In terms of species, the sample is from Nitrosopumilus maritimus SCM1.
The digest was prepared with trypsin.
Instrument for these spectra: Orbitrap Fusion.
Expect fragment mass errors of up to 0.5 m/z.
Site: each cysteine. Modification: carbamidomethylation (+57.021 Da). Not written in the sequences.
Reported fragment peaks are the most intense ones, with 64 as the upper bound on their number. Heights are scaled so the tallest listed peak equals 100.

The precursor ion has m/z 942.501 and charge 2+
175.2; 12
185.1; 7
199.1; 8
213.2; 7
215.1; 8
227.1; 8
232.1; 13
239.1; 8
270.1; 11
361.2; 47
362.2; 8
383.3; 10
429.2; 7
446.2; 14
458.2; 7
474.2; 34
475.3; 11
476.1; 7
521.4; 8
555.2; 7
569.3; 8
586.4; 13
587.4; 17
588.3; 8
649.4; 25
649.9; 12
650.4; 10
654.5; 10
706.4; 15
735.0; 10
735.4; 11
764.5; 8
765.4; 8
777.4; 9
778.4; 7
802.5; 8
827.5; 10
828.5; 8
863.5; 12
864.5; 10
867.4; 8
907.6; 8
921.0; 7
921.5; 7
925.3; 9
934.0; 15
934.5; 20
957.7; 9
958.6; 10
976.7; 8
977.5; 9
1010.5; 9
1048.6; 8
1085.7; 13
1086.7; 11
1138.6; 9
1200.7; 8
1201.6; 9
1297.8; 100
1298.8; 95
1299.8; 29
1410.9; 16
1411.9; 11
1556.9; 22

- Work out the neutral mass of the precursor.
  It comes to 1882.987 Da, via (m/z − 1.00728) × 2.

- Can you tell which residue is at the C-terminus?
  Arginine, written R.

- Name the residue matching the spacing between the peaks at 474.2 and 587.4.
  The spacing comes out at 113.2. That corresponds to leucine or isoleucine (L/I), residue mass 113.1.

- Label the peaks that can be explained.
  {"y1": 175.2, "y5": 586.4, "y7": 828.5, "y8": 957.7, "y9": 1085.7, "y10": 1200.7, "y11": 1297.8, "y11++": 649.4, "y12": 1410.9, "b2": 232.1, "b3": 361.2, "b4": 474.2, "b5": 587.4, "y3-H2O": 383.3, "b2-NH3": 215.1, "b5-H2O": 569.3, "a4": 446.2, "b3 13C": 362.2, "b4 13C": 475.3, "b5 13C": 588.3, "y9 13C": 1086.7, "y12 13C": 1411.9}

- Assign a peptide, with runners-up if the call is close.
  ACEILPDKEIENAIIR
Estimated probability: 99%

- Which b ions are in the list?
  b2, b3, b4 and b5.

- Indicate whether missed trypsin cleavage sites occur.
  The sequence shows 1: after K8.

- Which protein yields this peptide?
  Metal dependent phosphohydrolase (Nmar_1210, A9A5V1), residues 321 to 336.